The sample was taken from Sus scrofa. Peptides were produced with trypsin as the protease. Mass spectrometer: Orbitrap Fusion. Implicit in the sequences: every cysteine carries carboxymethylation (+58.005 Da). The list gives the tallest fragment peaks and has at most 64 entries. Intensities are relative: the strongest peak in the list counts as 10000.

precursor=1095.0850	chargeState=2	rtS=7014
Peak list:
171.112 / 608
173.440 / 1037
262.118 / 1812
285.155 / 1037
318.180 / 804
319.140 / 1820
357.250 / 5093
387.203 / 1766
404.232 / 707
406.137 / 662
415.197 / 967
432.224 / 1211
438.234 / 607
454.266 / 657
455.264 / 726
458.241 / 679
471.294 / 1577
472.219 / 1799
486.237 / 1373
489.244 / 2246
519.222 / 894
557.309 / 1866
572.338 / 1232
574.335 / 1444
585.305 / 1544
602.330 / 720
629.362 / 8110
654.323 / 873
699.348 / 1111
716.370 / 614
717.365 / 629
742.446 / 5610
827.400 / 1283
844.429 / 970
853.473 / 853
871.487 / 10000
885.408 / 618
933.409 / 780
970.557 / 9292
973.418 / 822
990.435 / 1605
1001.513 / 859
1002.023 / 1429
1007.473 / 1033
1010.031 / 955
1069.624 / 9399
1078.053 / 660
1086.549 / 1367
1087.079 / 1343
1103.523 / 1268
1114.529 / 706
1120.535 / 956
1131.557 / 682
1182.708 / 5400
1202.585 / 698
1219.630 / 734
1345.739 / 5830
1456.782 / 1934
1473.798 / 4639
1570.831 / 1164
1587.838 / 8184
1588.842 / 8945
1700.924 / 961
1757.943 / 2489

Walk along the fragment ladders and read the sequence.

The 2+ precursor at m/z 1095.0850 corresponds to a neutral mass of 2188.155 Da.

The y-ion series, read from the C-terminus, with a start of 19.018 (water plus a proton):
y? 357.250: +338.232 = a gap that this step does not resolve
y? 471.294: +114.044 = N
y? 572.338: +101.044 = T
y? 629.362: +57.024 = G
y? 742.446: +113.084 = L/I
y? 871.487: +129.041 = E
y? 970.557: +99.070 = V
y? 1069.624: +99.067 = V
y? 1182.708: +113.084 = L/I
y? 1345.739: +163.031 = M(+31.99)
y? 1473.798: +128.059 = Q
y? 1587.838: +114.040 = N
y? 1700.924: +113.086 = L/I
y? 1757.943: +57.019 = G
Beyond the last y ion, up to the whole peptide (MH+): 431.22 = a gap that this step does not resolve

For the b series, read from the N-terminus and start from a proton (1.007):
b2 171.112: +170.105 = tentatively A + V, or G + L/I, order unknown
b3 318.180: +147.068 = F
b4 432.224: +114.044 = N
b5 489.244: +57.020 = G
b6 602.330: +113.086 = L/I
b7 716.370: +114.040 = N
b8 844.429: +128.059 = Q
b10 1120.535: +276.106 = tentatively E + F, order unknown

So far the sequence reads [170.105 Da]FNGLNQM[+31.9898]LVVELGTN[338.232 Da], with masses in place of the unread parts. L is written for L/I.

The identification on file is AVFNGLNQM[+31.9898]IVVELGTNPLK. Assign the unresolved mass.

- AV: calculated 170.106, observed 170.105
- PLK: calculated 338.232, observed 338.232
Total: 2188.156 Da calculated, 2188.155 Da from the precursor.

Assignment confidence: strong, 90%
Assigned peaks: 171.11 [b_2]; 262.12 [FN internal]; 285.16 [NGL internal]; 318.18 [b_3]; 319.14 [FNG internal]; 357.25 [y_3]; 404.23 [a_4]; 406.14 [NQM[+31.9898] internal]; 415.20 [b_4-NH3]; 432.22 [b_4]; 454.27 [y_4-NH3]; 471.29 [y_4]; 472.22 [b_5-NH3]; 489.24 [b_5]; 519.22 [LNQM[+31.9898] internal]; 572.34 [y_5]; 574.34 [a_6]; 585.31 [b_6-NH3]; 602.33 [b_6]; 629.36 [y_6]; 699.35 [b_7-NH3]; 716.37 [b_7]; 742.45 [y_7]; 827.40 [b_8-NH3]; 844.43 [b_8]; 853.47 [y_8-H2O]; 871.49 [y_8]; 970.56 [y_9]; 990.44 [b_9-NH3]; 1001.51 [y_18-NH3 2+]; 1002.02 [y_18-NH3 2+ isotope]; 1010.03 [y_18 2+]; 1069.62 [y_10]; 1103.52 [b_10-NH3]; 1120.54 [b_10]; 1182.71 [y_11]; 1202.59 [b_11-NH3]; 1345.74 [y_12]; 1456.78 [y_13-NH3]; 1473.80 [y_13]; 1587.84 [y_14]; 1588.84 [y_14 isotope]; 1700.92 [y_15]; 1757.94 [y_16]